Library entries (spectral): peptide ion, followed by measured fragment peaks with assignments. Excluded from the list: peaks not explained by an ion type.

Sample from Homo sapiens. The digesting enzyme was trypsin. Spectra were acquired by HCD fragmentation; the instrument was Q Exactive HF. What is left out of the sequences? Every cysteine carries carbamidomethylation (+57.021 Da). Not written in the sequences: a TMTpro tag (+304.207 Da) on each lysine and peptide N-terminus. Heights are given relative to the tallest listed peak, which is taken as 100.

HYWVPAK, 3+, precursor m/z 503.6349
110.0717 7 = immonium H
136.0759 56 = immonium Y
141.1024 13 = internal PA-CO
159.0919 100 = immonium W
169.0974 5 = internal PA
221.6405 13 = b1++
303.1721 14 = b2++
305.2146 11 = whole tag
310.2087 20 = y3++
322.1551 5 = internal YW-CO
350.1501 4 = internal YW
396.2119 20 = b3++
414.2787 21 = a1
442.2738 99 = b1
445.7461 7 = b4++
449.2194 2 = internal YWV
451.3204 54 = y1
522.3578 48 = y2
577.3427 17 = a2
601.4009 2 = y3-H2O
605.3375 77 = b2
619.4107 81 = y3
718.4811 4 = y4
763.4224 9 = a3
791.4177 11 = b3
862.4933 2 = a4
890.4861 3 = b4
Confidence: 99%

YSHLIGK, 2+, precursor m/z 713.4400
110.0718 5 = immonium H
225.0983 7 = internal SH
251.1503 4 = internal HL
305.2147 30 = whole tag
338.1823 9 = internal SHL
440.2833 21 = a1
451.2693 3 = internal SHLI
451.3204 29 = y1
468.2782 59 = b1
508.3420 100 = y2
527.3160 6 = a2
537.3003 4 = b2-H2O
555.3105 38 = b2
621.4265 76 = y3
664.3747 26 = a3
674.3599 12 = b3-H2O
692.3696 82 = b3
704.4356 6 = p-H2O++
734.5106 39 = y4
777.4592 24 = a4
805.4543 81 = b4
871.5704 21 = y5
890.5441 8 = a5
918.5388 54 = b5
958.6031 25 = y6
975.5625 12 = b6
Confidence: 99%

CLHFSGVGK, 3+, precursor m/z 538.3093
110.0717 100 = immonium H
120.0812 23 = immonium F
235.1080 2 = internal FS
257.1398 3 = internal HF-CO
274.1191 4 = internal FSG-H2O
285.1347 3 = internal HF
292.1296 2 = internal FSG
305.2147 11 = whole tag
358.1979 34 = b3++
431.7322 4 = b4++
437.2514 4 = a1
451.3205 17 = y1
465.2456 46 = b1
475.2485 5 = b5++
494.7541 5 = b6-H2O++
503.7584 8 = b6++
508.3422 38 = y2
550.3345 15 = a2
578.3300 60 = b2
607.4111 6 = y3
664.4326 15 = y4
687.3932 8 = a3
715.3891 12 = b3
733.4545 2 = y5-H2O
751.4648 21 = y5
898.5345 8 = y6
Confidence: 99%

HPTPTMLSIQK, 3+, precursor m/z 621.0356
101.0716 3 = immonium Q
104.0534 8 = immonium M
110.0717 3 = immonium H
171.1131 13 = internal PT-CO
173.1288 11 = internal LS-CO
181.0975 24 = internal PT-H2O
199.1081 19 = internal PT
201.1238 6 = internal LS
221.6406 3 = b1++
233.0957 3 = internal TM
281.6780 6 = y2-NH3++
305.2149 17 = whole tag
311.6854 18 = b3-H2O++
312.1381 13 = internal PTM-H2O
320.6909 22 = b3++
330.1485 11 = internal PTM
410.7361 31 = b5-H2O++
414.2790 23 = a1
419.7412 21 = b5++
442.2740 100 = b1
443.2335 3 = internal PTML
451.3206 55 = y1
476.2564 6 = b6-H2O++
485.2628 7 = b6++
485.7636 8 = b6++ iso1
539.3251 4 = b2
541.8042 4 = b7++
561.3688 8 = y2-H2O
562.3519 20 = y2-NH3
576.3153 6 = b8-H2O++
579.3795 45 = y2
612.3801 6 = a3
640.3749 36 = b3
692.4631 15 = y3
779.4965 22 = y4
892.5825 5 = y5
Confidence: 99%

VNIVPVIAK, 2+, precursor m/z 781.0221
169.1343 2 = internal VP-CO
197.1296 3 = internal VP
305.2147 17 = whole tag
310.2126 3 = internal IVP
327.2034 4 = internal NIV
376.2886 13 = a1
381.2496 2 = internal PVIA
404.2834 38 = b1
451.3204 34 = y1
490.3331 2 = a2
518.3267 44 = b2
522.3579 29 = y2
603.4160 21 = a3
631.4111 60 = b3
635.4415 22 = y3
702.4842 11 = a4
730.4796 77 = b4
734.5086 4 = y4
772.5059 2 = p-NH3++
831.5639 100 = y5
926.6023 9 = b6
930.6331 14 = y6
1039.6873 6 = b7
1043.7172 2 = y7
1110.7246 2 = b8
1111.7372 2 = b8 iso1
1157.7561 7 = y8
Confidence: 99%

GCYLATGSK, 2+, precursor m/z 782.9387
305.2146 40 = whole tag
362.2360 32 = b1
451.3207 53 = y1
494.2722 17 = a2
522.2673 46 = b2
538.3528 26 = y2
595.3746 78 = y3
657.3361 39 = a3
678.4113 5 = y4-H2O
685.3311 83 = b3
696.4222 88 = y4
749.4502 7 = y5-H2O
767.4598 85 = y5
770.4203 28 = a4
773.9321 11 = p-H2O++
798.4159 100 = b4
841.4584 10 = a5
869.4528 79 = b5
880.5446 31 = y6
952.4938 6 = b6-H2O
970.5005 41 = b6
1027.5244 17 = b7
1043.6090 12 = y7
1086.5559 6 = a8
1114.5526 17 = b8
1203.6366 9 = y8
Confidence: 99%